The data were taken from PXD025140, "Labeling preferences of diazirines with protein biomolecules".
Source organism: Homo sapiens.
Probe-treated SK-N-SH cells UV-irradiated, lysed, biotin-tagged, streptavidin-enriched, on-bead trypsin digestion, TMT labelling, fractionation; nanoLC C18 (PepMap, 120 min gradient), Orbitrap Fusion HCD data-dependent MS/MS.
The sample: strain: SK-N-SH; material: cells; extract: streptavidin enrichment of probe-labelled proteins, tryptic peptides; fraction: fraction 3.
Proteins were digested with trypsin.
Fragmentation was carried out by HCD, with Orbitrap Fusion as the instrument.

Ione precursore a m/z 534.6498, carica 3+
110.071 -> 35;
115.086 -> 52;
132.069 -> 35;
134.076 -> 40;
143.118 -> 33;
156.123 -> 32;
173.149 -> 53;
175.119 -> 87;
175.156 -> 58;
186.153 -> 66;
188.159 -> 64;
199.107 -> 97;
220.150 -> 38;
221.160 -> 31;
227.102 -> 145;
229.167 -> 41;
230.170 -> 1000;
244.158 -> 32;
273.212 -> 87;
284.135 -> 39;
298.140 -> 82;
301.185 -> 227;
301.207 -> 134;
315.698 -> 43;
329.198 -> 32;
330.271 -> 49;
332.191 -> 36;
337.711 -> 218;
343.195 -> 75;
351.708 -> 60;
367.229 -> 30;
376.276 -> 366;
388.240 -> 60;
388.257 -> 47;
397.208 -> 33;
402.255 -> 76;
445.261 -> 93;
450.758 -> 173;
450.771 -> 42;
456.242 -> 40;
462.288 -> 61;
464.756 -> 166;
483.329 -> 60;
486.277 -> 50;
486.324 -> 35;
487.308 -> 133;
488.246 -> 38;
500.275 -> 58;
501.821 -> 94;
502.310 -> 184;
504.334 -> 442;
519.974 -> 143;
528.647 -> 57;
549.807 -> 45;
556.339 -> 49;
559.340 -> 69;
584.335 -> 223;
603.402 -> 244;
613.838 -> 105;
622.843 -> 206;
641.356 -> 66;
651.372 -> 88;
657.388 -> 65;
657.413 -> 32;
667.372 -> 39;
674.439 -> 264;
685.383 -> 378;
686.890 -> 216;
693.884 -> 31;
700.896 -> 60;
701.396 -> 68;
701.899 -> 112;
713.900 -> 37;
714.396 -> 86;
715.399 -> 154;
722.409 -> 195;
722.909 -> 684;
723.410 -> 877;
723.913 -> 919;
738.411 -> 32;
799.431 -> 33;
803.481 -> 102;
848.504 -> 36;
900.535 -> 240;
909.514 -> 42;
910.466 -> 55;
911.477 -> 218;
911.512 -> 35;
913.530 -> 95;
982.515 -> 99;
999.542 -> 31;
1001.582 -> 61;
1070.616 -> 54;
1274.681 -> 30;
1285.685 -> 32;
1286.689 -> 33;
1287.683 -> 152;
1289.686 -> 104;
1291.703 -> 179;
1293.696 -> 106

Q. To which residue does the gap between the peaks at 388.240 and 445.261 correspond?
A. Difference 57.021, in line with glycine (G) (residue mass 57.021).

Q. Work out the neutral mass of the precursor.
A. 1600.928 Da, found by subtracting 1.00728 from the m/z and multiplying the difference by 3.

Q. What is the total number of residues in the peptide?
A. Residue count: 11.

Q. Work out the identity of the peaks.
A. 376.28 = y1 +K(+229.16), 504.33 = y2 +Q, 603.40 = y3 +V, 674.44 = y4 +A, 803.48 = y5 +E, 900.54 = y6 +P, 450.77 = y6²⁺, 1001.58 = y7 +T, 651.37 = y10²⁺ +SGR, 301.21 = b1 +(+229.16)-A, 388.24 = b2 +S, 445.26 = b3 +G, 301.19 = b4²⁺ +R, 351.71 = b5²⁺ +T, 464.76 = b7²⁺ +PE, 999.54 = b8 +A, 500.28 = b8²⁺, 549.81 = b9²⁺ +V, 613.84 = b10²⁺ +Q, 486.32 = y2-H2O, 487.31 = y2-NH3, 244.16 = y2-NH3²⁺, 657.41 = y4-NH3, 584.34 = b4-NH3, 685.38 = b5-NH3, 343.20 = b5-NH3²⁺, 911.48 = b7-NH3, 456.24 = b7-NH3²⁺, 982.52 = b8-NH3, 273.21 = a1, 528.65 = precursor-H2O³⁺, 298.14 = internal PEA, 397.21 = internal PEAV, 230.17 = cleaved tag

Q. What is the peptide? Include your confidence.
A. (+229.16)-ASGRTPEAVQK(+229.16) [99%]

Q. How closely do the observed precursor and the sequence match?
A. Error -1.7 ppm vs. calculated m/z 534.6507.